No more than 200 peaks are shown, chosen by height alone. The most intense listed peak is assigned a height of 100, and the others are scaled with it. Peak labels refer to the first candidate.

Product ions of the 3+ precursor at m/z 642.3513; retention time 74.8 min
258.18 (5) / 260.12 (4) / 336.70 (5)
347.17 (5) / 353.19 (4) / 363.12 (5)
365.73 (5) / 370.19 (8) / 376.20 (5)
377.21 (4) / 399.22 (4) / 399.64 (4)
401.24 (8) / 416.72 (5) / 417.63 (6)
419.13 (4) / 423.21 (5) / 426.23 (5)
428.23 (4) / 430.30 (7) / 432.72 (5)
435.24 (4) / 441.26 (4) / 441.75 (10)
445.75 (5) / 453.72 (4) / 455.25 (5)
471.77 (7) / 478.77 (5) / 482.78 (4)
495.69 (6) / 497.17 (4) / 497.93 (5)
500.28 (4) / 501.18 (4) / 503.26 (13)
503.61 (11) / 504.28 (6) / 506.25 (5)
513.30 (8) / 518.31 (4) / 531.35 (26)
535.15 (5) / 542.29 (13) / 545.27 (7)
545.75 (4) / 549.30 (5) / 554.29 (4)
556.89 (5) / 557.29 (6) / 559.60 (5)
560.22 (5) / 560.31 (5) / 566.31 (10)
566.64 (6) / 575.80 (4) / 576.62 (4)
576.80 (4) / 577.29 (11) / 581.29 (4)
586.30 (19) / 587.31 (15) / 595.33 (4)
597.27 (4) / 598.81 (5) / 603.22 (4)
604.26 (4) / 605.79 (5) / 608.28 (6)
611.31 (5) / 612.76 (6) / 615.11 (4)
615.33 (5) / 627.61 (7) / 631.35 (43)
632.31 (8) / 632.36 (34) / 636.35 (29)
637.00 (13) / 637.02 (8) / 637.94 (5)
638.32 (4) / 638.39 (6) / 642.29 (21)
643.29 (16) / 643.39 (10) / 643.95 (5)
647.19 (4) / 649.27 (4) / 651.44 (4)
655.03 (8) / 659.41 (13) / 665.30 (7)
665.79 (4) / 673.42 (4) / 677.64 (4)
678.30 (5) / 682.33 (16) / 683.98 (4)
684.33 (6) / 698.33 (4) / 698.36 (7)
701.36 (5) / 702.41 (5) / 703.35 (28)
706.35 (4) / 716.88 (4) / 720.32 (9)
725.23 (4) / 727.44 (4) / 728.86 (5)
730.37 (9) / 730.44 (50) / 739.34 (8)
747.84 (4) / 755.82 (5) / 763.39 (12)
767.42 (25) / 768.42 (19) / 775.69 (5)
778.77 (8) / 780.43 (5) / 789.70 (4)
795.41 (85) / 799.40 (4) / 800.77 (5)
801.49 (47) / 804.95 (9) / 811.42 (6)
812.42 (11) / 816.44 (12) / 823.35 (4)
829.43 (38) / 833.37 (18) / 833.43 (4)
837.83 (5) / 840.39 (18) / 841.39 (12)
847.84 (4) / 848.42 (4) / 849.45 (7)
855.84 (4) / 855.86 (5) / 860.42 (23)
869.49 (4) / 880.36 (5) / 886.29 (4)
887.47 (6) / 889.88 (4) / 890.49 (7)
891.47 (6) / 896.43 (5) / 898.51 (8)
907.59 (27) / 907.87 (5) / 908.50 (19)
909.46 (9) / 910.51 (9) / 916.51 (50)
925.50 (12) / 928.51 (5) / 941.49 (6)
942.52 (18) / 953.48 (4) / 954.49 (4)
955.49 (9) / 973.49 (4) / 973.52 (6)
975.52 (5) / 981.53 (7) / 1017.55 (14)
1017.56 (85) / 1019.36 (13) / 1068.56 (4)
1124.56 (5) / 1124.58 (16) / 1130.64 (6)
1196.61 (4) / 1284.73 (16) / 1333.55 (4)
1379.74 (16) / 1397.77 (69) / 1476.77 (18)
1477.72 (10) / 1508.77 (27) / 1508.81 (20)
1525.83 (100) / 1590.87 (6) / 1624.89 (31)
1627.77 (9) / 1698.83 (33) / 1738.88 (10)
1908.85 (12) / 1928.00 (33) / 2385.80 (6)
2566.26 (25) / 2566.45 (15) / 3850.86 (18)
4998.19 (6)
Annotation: y7^2+ = 365.73 | y4 = 430.30 | b8-H2O^2+ = 445.75 | y10-H2O^2+ = 500.28 | int(INYL) = 504.28 | b5 = 518.31 | y5 = 531.35 | b6-NH3 = 615.33 | precursor-H2O^3+ = 636.35 | y6 = 659.41 | int(PHGINY) = 682.33 | y7 = 730.44 | a7 = 767.42 | a7 iso1 = 768.42 | y15-H2O^2+ = 780.43 | b7 = 795.41 | y8 = 801.49 | b16^2+ = 833.43 | y16-NH3^2+ = 849.45 | b8-H2O = 890.49 | b8-NH3 = 891.47 | y9-H2O = 898.51 | b8 = 908.50 | y9 = 916.51 | y10 = 1017.56 | b10 = 1124.58 | y11 = 1130.64 | b14-H2O = 1477.72
Call: LPHGINYLTDAAQTLGIK
Match probability: 0.90
Calculated monoisotopic mass: 1924.0418 Da
Precursor mass error: -5.1 ppm
Matched intensity: 26%
Cleavages seen: 10 of 17
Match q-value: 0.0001
Neutral mass: 1924.032 Da
Residues the ladder does not order: L1-I5, N6-Y7, L15-G16, I17-K18

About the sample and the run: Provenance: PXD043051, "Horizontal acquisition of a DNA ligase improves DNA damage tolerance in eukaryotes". The material is from Adineta vaga. Sample conditions: material: whole animal soluble protein extract. Proteolysis: trypsin. MS instrument: timsTOF Pro.